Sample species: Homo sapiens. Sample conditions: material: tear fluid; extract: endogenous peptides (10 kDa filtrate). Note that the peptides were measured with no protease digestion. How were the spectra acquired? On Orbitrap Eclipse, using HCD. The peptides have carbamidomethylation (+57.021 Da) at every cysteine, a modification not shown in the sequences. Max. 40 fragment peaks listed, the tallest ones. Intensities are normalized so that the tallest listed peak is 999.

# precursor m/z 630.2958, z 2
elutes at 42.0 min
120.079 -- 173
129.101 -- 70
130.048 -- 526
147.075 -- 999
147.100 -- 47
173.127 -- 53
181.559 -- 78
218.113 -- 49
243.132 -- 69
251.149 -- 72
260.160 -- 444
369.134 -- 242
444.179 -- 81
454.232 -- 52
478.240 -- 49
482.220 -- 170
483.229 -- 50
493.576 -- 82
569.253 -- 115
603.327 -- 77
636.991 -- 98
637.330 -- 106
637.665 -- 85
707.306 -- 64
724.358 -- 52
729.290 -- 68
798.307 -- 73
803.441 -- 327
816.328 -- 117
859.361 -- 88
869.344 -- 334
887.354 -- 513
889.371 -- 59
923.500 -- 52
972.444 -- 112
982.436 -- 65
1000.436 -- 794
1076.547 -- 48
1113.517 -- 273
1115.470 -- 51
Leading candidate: ACHLSCSALLQ (almost certain, 99%)
Mods: only the fixed ones; Elemental formula: C51H86N16O17S2; Theoretical neutral mass: 1258.5798 Da; Explained intensity: 75%; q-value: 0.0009; Protein: Lysozyme C (LYZ, P61626); Position in protein: 94-104; Measured neutral mass: 1258.577 Da
Peak annotations:
147.075  y1
1000.436  b9
130.048  y1-NH3
887.354  b8
260.160  y2
869.344  b8-H2O
1113.517  b10
369.134  b3
482.220  b4
816.328  b7
569.253  b5
972.444  a9
859.361  a8
444.179  b8++
798.307  b7-H2O
251.149  int(HL)
243.132  y2-NH3
729.290  b6
982.436  b9-H2O